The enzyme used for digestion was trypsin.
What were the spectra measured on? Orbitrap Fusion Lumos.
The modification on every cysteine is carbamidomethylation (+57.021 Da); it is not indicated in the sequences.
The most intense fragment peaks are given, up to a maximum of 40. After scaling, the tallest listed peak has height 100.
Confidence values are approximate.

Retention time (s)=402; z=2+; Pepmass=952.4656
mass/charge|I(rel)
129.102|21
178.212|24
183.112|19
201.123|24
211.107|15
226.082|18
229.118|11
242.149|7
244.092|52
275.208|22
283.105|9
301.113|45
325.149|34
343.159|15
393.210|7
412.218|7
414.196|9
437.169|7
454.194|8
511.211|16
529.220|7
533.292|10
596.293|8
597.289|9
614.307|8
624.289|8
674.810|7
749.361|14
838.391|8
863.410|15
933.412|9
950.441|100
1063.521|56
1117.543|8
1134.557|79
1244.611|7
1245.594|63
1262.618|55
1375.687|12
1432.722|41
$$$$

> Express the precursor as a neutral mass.
Result 1902.917 Da; calc: (m/z − 1.00728) × 2.

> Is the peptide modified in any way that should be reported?
None to report.

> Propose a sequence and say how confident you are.
EVNEGIQALSNSEEEKK, firm

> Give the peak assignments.
y1-H2O (129.102) | a2 (201.123) | b2-H2O (211.107) | NE-H2O internal (226.082) | b2 (229.118) | IQ internal (242.149) | NE internal (244.092) | y2 (275.208) | NEG-H2O internal (283.105) | NEG internal (301.113) | b3-H2O (325.149) | b3 (343.159) | NEGI internal (414.196) | b4-H2O (454.194) | b5-H2O (511.211) | b5 (529.220) | y4 (533.292) | b6-H2O (624.289) | y6 (749.361) | y7 (863.410) | y8-NH3 (933.412) | y8 (950.441) | y9 (1063.521) | y10-NH3 (1117.543) | y10 (1134.557) | y11-H2O (1244.611) | y11-NH3 (1245.594) | y11 (1262.618) | y12 (1375.687) | y13 (1432.722)

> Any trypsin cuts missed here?
1 left uncut: after K16.

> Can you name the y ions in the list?
y2, y4, y6, y7, y8, y9, y10, y11, y12 and y13.